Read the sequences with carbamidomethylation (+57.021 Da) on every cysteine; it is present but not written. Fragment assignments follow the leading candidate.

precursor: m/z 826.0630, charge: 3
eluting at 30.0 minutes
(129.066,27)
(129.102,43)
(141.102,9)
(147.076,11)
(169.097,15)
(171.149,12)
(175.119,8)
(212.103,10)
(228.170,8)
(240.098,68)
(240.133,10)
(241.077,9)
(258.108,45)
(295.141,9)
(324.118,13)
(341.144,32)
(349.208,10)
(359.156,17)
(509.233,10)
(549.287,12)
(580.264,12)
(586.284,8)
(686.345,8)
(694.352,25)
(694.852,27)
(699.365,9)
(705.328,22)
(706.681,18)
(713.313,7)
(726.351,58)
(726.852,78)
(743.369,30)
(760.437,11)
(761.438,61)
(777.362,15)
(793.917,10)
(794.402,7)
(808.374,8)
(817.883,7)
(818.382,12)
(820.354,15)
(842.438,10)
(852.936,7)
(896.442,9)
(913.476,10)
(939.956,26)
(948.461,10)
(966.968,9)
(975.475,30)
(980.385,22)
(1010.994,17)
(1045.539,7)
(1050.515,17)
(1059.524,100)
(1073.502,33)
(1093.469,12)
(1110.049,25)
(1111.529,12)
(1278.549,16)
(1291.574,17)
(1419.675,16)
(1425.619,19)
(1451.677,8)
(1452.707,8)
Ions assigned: {"y3 +TTK": 349.208, "y5 +AE": 549.287, "y6 +H": 686.345, "y7 +G": 743.369, "y8 +V": 842.438, "y9 +A": 913.476, "y10 +C": 1073.502, "y11 +W(+31.99)": 1291.574, "y12 +K": 1419.675, "y15(2+) +TAI": 852.936, "y16(2+) +S": 896.442, "y17(2+) +S": 939.956, "y18(2+) +A": 975.475, "y19(2+) +A": 1010.994, "y20(2+) +P": 1059.524, "y20(3+)": 706.681, "y21(2+) +T": 1110.049, "b2 +EQ": 258.108, "b3 +T": 359.156, "b15(2+)": 817.883, "y1-H2O": 129.102, "y7-NH3": 726.351, "y18-NH3(2+)": 966.968, "y20-H2O(2+)": 1050.515, "b2-H2O": 240.098, "b3-H2O": 341.144, "b5-H2O": 509.233, "b6-H2O": 580.264, "int PA-CO": 141.102, "int PA": 169.097, "int PAA": 240.133, "b15(2+) isotope": 818.382}
Proposed peptides:
* EQTPAASSTAIKW(+31.99)CAVGHAETTK | fairly confident, 90%
PTMs: dioxidation on W13
Elemental formula: C104H166N30O38S
Monoisotopic mass: 2475.1700 Da
Precursor mass error: -1.1 ppm
Bonds covered: 16 of 22
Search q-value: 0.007
Neutral mass: 2475.167 Da

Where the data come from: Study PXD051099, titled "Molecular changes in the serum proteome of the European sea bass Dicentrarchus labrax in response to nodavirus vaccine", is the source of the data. The biological material was derived from Dicentrarchus labrax. Protease for the digest: trypsin. Instrument: Orbitrap Exploris 480.